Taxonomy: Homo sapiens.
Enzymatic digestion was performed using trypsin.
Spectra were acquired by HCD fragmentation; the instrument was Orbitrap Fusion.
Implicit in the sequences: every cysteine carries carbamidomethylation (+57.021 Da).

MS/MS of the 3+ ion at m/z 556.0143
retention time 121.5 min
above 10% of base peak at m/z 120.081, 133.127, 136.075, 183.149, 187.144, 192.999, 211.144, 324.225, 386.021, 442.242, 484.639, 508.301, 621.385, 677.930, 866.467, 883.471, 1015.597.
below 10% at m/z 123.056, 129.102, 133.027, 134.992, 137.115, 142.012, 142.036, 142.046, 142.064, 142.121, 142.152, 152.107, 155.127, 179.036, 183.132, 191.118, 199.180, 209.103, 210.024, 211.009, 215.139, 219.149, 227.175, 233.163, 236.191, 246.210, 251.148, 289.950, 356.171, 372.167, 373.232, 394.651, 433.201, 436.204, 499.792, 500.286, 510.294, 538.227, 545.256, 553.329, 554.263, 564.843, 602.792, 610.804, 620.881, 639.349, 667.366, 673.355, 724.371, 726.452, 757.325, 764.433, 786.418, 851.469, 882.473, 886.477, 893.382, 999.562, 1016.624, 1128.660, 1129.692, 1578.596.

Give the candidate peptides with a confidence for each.
LTPLILK[Label:2H(4)]PFGNSISR[Label:13C(6)]
Confidence: high

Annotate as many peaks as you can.
| m/z | ion |
|---|---|
| 120.081 | imm. F |
| 187.144 | a2 |
| 215.139 | b2 |
| 251.148 | y2-NH3 |
| 442.242 | y8^2 |
| 484.639 | y13^3 |
| 499.792 | y9-NH3^2 |
| 508.301 | y9^2 |
| 564.843 | y10^2 |
| 621.385 | y11^2 |
| 639.349 | y6 |
| 677.930 | y12^2 |
| 726.452 | y13^2 |
| 786.418 | y7 |
| 883.471 | y8 |
| 1015.597 | y9 |
| 1128.660 | y10 |